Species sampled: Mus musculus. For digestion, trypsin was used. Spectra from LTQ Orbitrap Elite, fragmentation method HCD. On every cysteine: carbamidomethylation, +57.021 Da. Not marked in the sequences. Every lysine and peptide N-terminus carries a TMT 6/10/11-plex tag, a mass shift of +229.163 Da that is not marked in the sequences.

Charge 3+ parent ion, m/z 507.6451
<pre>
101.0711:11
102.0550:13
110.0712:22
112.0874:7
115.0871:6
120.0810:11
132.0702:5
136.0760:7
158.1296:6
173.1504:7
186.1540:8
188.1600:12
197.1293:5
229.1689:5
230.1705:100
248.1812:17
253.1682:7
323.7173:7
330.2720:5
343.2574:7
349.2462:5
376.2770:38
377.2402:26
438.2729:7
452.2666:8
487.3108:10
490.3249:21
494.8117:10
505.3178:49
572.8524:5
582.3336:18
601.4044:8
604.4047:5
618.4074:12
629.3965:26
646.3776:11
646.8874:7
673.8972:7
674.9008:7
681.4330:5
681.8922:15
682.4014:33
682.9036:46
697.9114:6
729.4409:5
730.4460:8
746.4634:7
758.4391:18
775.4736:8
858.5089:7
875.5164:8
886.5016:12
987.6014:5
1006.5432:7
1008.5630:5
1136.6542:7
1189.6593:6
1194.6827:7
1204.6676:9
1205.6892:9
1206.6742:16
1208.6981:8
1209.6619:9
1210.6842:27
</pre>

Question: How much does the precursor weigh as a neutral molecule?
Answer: Applying (m/z − 1.00728) × 3 yields 1519.913 Da.

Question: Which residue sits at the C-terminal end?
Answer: Lysine, i.e. K.

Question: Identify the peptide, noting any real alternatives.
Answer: FLREQIEK
How sure: firm, 99%

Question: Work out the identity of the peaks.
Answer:
imm(Q): 101.0711
imm(E): 102.0550
imm(R-17): 112.0874
imm(F): 120.0810
intact tag: 230.1705
b3^2+: 323.7173
a1: 349.2462
y1: 376.2770
b1: 377.2402
b5^2+: 452.2666
y2-18: 487.3108
b2: 490.3249
y2: 505.3178
y7^2+: 572.8524
y3: 618.4074
b3-17: 629.3965
y4-17: 729.4409
y4: 746.4634
b4-17: 758.4391
b4: 775.4736
y5: 875.5164
b5-17: 886.5016

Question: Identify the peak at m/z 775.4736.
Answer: Assignment for m/z 775.4736: b4, i.e. the first 4 residues (FLRE), charge 1+.

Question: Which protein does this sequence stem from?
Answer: La-related protein 7 (Larp7, Q05CL8), residues 50 to 57.

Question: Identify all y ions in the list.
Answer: y1, y2, y3, y4, y5 and y7.